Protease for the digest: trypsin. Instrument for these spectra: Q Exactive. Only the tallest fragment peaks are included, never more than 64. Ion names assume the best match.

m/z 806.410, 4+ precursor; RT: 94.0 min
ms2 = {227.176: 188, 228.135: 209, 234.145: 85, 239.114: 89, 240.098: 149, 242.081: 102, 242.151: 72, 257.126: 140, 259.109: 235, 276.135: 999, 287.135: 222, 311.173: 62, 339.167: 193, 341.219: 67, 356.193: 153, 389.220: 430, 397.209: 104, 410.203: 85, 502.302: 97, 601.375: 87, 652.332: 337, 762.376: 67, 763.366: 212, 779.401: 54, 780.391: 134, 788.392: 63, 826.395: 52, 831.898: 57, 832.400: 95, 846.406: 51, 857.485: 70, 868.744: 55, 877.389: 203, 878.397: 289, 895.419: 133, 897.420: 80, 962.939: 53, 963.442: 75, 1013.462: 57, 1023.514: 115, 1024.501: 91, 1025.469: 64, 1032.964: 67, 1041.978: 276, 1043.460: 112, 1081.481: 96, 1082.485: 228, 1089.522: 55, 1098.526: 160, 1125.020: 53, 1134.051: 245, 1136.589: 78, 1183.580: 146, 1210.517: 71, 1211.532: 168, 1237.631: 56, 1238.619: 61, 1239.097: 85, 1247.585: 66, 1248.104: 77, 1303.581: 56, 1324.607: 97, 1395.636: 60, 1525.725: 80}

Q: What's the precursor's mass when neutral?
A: 3221.611 Da, from (m/z − 1.00728) × 4.

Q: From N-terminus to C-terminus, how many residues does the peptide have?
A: Its length is 28 residues.

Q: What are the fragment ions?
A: {"227.176": "LL internal", "228.135": "VQ internal", "234.145": "y2+", "242.151": "QL internal", "257.126": "QQ internal", "259.109": "b2-NH3+", "276.135": "b2+", "341.219": "LVQ internal", "356.193": "VQQ internal", "389.220": "b3+", "397.209": "y3+", "502.302": "b4+", "601.375": "b5+", "652.332": "y6+", "762.376": "y7-H2O+", "763.366": "y13++", "780.391": "y7+", "831.898": "y14++", "832.400": "y14++ 13C", "857.485": "b7+", "878.397": "y8-NH3+", "895.419": "y8+", "897.420": "y15++", "962.939": "y16++", "963.442": "y16++ 13C", "1013.462": "y17++", "1023.514": "y9+", "1032.964": "y18-H2O++", "1041.978": "y18++", "1089.522": "y19-H2O++", "1098.526": "y19++", "1125.020": "y20-H2O++", "1134.051": "y20++", "1136.589": "y10+", "1183.580": "y21++", "1237.631": "y11+", "1239.097": "y22-NH3++", "1247.585": "y22++", "1525.725": "y13+"}

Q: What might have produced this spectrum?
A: FQLLVQQVALGTMMHC[Carbamidomethyl]QTLKDQPSAYSK (99%)

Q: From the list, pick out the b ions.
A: b2, b3, b4, b5 and b7.